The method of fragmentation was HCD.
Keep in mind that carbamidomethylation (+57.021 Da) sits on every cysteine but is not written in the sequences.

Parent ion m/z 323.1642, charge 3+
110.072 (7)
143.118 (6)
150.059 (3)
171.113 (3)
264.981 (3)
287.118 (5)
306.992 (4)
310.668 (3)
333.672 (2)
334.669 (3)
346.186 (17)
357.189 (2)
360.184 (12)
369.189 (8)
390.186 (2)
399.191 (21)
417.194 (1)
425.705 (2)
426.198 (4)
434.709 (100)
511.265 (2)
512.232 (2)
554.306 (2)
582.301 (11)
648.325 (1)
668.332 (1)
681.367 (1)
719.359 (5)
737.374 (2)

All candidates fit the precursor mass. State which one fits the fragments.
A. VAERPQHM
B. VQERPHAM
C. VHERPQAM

Answer: A, VAERPQHM. Totals of matched b and y ions: 9 for A, 2 for B and 2 for C.

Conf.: confident
What each peak is:
  434.709 y7++
  399.191 y6++
  110.072 immonium H
  143.118 a2
  287.118 y2
  426.198 y7-NH3++
  150.059 y1
  171.113 b2
  334.669 y5++
  390.186 y6-H2O++
  357.189 int. AER
  511.265 int. ERPQ
  425.705 y7-H2O++
  512.232 y4
  668.332 y5
  681.367 b6